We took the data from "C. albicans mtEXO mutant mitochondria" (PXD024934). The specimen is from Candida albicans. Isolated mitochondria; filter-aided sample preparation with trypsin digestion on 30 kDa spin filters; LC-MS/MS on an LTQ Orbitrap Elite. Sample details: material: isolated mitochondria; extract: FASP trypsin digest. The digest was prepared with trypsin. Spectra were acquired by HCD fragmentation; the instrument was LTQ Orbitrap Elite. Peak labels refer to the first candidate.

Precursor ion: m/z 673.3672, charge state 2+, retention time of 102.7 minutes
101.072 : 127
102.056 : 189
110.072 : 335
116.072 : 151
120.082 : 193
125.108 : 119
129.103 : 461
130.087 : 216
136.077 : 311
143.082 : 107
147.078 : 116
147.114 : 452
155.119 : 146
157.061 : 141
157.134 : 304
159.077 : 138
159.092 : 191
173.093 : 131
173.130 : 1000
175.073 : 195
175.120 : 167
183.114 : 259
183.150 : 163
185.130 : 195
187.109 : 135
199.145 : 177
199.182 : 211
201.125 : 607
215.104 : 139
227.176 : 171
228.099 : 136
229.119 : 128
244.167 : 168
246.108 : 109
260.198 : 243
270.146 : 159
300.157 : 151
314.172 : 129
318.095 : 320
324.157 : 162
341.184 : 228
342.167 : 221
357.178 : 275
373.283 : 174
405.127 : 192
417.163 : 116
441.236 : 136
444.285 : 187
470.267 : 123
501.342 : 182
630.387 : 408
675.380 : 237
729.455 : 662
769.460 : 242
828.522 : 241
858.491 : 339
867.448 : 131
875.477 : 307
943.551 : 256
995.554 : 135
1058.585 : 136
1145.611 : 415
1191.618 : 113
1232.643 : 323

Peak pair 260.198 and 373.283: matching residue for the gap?
Observed difference: 113.085. Matching residue: leucine or isoleucine (L/I). Residue mass: 113.084.

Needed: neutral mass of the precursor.
1344.720 Da = 2 × (m/z − 1.00728).

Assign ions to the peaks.
a2 (173.130), y6 (729.455), b2 (201.125), y1-H2O (129.103), y1 (147.114), y10 (1145.611), y5 (630.387), y11 (1232.643), internal SDD (318.095), internal VEQ (357.178), b2-H2O (183.114), y8 (943.551), y2 (260.198), y7 (828.522), y1-NH3 (130.087), internal SSDD (405.127), immonium E (102.056), y4 (501.342), y3 (373.283), b3-H2O (270.146), y9 (1058.585), internal DVV (314.172), immonium Q (101.072), internal VEQI (470.267), internal SDDV (417.163)

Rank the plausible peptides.
LSSDDVVEQIIK [confident]

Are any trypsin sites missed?
The peptide contains none.